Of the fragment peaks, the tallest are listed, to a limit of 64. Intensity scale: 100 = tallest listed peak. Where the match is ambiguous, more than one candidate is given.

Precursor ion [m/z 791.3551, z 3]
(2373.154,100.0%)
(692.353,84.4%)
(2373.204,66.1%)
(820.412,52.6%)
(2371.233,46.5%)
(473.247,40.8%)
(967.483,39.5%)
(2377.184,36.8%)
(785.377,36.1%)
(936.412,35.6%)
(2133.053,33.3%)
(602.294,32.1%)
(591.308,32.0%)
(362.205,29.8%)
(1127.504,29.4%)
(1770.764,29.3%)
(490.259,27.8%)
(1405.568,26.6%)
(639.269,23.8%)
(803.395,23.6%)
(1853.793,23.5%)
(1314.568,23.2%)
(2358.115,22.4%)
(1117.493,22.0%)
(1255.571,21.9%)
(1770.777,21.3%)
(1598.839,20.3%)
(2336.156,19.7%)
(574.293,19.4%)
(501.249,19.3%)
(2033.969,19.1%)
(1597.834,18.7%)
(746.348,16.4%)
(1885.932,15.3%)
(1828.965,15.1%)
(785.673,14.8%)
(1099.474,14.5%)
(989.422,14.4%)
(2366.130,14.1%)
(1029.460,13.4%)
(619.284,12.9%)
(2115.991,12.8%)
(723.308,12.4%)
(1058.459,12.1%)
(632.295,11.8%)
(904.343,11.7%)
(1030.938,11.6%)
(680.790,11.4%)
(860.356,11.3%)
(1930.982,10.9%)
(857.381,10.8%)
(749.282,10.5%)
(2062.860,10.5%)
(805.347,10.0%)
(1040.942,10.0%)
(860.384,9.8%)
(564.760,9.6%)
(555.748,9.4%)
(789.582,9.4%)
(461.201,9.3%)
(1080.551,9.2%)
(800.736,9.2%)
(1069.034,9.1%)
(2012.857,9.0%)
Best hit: SGIGWTGSGGEQQC(+57.02)FQTTGAQSK
Confidence: 99%
Modified residues: carbamidomethylation on C14
Formula: C98H150N30O37S
Precursor error: -2.7 ppm
Share of listed intensity explained: 49%
Bonds covered: 15 of 22
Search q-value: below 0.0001
Order taken from the database: S1-G4, G19-A20, Q21-K23
Fragment matches:
m/z 362.205: y(3)
m/z 473.247: a(5)
m/z 490.259: y(5)
m/z 501.249: b(5)
m/z 555.748: y(10)-17^2
m/z 574.293: y(6)-17
m/z 591.308: y(6)
m/z 602.294: b(6)
m/z 619.284: y(11)-18^2
m/z 692.353: y(7)
m/z 746.348: b(8)
m/z 785.673: precursor-17^3
m/z 803.395: y(8)-17
m/z 805.347: y(15)-17^2
m/z 820.412: y(8)
m/z 857.381: y(16)^2
m/z 860.384: b(10)
m/z 936.412: y(18)^2
m/z 967.483: y(9)
m/z 989.422: b(11)
m/z 1029.460: y(19)^2
m/z 1099.474: b(12)-18
m/z 1117.493: b(12)
m/z 1127.504: y(10)
m/z 1255.571: y(11)
m/z 1405.568: b(14)
m/z 1770.777: y(17)
m/z 1853.793: y(18)-18

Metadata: The study covers Saccharomyces cerevisiae and Escherichia coli str. K-12 substr. W3110. The study develops a workflow to enrich newly synthesised proteins labelled by BONCAT (azidohomoalanine) using click chemistry and streptavidin affinity capture for metaproteomics. It was tested on a mixture of AHA-labelled E. coli shifted from glucose to lactose and unlabelled yeast. It was then applied to a laboratory biogas reactor community shifted from glucose to ethanol. Sample conditions: extract: newly synthesised protein eluate (amino acid-blocked streptavidin beads). The digesting enzyme was trypsin. The peptides were measured on Bruker Daltonics timsTOF series.